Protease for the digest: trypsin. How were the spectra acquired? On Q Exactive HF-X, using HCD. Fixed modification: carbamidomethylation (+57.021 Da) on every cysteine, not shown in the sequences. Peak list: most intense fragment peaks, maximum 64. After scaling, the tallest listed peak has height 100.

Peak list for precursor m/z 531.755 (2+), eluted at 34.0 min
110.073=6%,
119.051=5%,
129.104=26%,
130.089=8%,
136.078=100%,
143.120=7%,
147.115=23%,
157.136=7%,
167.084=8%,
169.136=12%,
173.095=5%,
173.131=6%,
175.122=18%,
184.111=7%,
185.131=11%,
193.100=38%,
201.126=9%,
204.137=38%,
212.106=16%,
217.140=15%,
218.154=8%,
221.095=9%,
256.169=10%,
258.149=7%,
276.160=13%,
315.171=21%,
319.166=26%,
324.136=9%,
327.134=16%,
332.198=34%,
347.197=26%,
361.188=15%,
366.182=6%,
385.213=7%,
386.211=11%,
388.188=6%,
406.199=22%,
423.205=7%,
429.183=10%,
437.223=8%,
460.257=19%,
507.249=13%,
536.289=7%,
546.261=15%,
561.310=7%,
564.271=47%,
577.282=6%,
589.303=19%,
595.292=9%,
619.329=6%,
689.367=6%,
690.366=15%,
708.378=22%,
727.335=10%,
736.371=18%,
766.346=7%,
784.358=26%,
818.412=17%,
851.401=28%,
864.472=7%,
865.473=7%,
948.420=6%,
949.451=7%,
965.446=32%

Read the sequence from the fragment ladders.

For precursor m/z 531.755 and charge 2+: neutral mass 1061.495 Da.

y ladder (C-terminus first), start = water + proton (19.018):
y1 175.122: +156.104 = R
y(n) 361.188: +186.066 = a gap consistent with W, or A + D, or E + G
y(n) 460.257: +99.069 = V
y(n) 589.303: +129.046 = E
y(n) 736.371: +147.068 = F
y(n) 851.401: +115.030 = D
y(n) 965.446: +114.045 = N
Delta mass, final y ion to intact peptide (MH+): 97.06 = P

Here is the b series, read from the N-terminus and starting from a proton (1.007):
b2 212.106: +211.099 = a gap consistent with N + P
b3 327.134: +115.028 = D

Reading, N- to C-terminus: PNDFEV<186.066>R (unresolved stretches are given as masses).

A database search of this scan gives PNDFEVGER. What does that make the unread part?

- GE: calculated 186.064, observed 186.066
Calculated mass 1061.478 Da; observed 1061.495 Da.

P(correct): 99%
Fragment annotation:
y1 175.122
y3 361.188
y4 460.257
y5 589.303
y6 736.371
y7 851.401
y8 965.446
b2 212.106
b3 327.134
y8-NH3 948.420
a2 184.111